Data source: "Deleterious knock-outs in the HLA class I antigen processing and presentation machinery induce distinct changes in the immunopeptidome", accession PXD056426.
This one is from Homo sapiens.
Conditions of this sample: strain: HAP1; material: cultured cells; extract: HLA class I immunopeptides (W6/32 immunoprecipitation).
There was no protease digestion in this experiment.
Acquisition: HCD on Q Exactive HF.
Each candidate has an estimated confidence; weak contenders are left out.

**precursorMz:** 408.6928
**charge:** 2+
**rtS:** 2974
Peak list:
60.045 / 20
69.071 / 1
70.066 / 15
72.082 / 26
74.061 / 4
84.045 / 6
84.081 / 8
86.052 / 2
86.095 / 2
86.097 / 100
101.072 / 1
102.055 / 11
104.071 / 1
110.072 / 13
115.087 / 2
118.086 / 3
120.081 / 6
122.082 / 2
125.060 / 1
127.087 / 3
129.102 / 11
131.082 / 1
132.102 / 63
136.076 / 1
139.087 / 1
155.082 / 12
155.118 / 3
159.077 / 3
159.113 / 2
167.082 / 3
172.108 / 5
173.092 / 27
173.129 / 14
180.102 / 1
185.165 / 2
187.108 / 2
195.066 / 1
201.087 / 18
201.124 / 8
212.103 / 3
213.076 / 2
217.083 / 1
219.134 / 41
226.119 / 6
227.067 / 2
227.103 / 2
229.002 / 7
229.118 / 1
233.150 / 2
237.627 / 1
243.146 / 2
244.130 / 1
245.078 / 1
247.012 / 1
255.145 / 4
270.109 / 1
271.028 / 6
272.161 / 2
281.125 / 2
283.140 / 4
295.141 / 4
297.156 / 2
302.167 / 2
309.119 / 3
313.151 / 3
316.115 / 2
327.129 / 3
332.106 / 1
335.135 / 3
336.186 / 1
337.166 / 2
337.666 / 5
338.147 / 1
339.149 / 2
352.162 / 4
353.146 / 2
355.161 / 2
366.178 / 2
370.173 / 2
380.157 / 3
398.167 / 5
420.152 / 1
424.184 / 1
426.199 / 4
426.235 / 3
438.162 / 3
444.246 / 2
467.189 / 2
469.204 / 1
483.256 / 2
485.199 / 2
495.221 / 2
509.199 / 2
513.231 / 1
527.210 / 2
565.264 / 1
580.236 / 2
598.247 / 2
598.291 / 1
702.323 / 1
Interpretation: AEDGPGASL
Confidence in the match: very high, 99%
Alternatives: none in contention
Theoretical neutral mass: 815.3661 Da | Precursor mass error: +6.0 ppm | Bonds covered: 6 of 8 | Source protein: Obscurin-like protein 1 (OBSL1, O75147) | Residues: 184-192 | Organism: Homo sapiens | Observed mass: 815.371 Da | Order not fixed by the main ion series: A1-E2, P5-G6
Labelled peaks:
| m/z | ion |
|---|---|
| 60.045 | immonium S |
| 70.066 | immonium P |
| 84.045 | immonium E-H2O |
| 86.097 | immonium L/I |
| 102.055 | immonium E |
| 127.087 | int(GP-CO) |
| 131.082 | int(AS-CO) |
| 132.102 | y1 |
| 155.082 | int(GP) |
| 159.077 | int(AS) |
| 173.092 | a2 |
| 201.087 | b2 |
| 201.124 | y2-H2O |
| 212.103 | int(GPG) |
| 217.083 | int(ED-CO) |
| 219.134 | y2 |
| 226.119 | int(PGA) |
| 227.067 | int(ED-H2O) |
| 245.078 | int(ED) |
| 270.109 | int(DGP) |
| 272.161 | y3-H2O |
| 283.140 | int(GPGA) |
| 313.151 | int(PGAS) |
| 316.115 | b3 |
| 327.129 | int(DGPG) |
| 426.235 | y5-H2O |
| 444.246 | y5 |
| 483.256 | y6-H2O |
| 509.199 | b6-H2O |
| 527.210 | b6 |
| 580.236 | b7-H2O |
| 598.247 | b7 |